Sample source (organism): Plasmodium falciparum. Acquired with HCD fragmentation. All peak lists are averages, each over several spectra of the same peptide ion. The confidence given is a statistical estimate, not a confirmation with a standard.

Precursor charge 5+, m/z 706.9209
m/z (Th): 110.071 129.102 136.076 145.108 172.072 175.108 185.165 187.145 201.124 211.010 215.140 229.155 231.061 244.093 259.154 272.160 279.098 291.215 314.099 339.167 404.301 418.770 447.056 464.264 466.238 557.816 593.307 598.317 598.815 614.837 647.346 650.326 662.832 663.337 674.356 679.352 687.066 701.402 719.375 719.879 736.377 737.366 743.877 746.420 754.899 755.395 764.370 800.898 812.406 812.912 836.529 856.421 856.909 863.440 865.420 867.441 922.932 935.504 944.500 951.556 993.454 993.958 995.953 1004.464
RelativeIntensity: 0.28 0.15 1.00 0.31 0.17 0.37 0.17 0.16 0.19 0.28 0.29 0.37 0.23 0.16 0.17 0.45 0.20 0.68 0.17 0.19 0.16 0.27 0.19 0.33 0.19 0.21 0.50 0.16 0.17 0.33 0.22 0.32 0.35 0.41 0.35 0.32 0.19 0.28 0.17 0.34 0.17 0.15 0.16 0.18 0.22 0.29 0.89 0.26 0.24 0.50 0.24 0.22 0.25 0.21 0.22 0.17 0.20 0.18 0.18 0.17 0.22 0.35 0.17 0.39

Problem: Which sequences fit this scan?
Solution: [+144.1021]-ATFEGNVDDDDTVYDENEENYDC[+57.0215]LK[+144.1021]K[+144.1021], probability 99%

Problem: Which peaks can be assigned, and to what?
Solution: y1 291.22 | y4 836.53 | y4^2+ 418.77 | y5 951.56 | y6^2+ 557.82 | y7^2+ 614.84 | y8^2+ 679.35 | y9^2+ 743.88 | y10^2+ 800.90 | y11^2+ 865.42 | y12^2+ 922.93 | y13^2+ 1004.46 | b3 464.26 | b4 593.31 | b5 650.33 | b6 764.37 | b7 863.44 | y11-H2O^2+ 856.42 | y11-NH3^2+ 856.91 | y13-NH3^2+ 995.95 | a6 736.38 | internal-GN 172.07 | internal-TV 201.12 | internal-DD 231.06 | internal-EN 244.09 | internal-YD 279.10 | immonium Y 136.08 | intact tag 145.11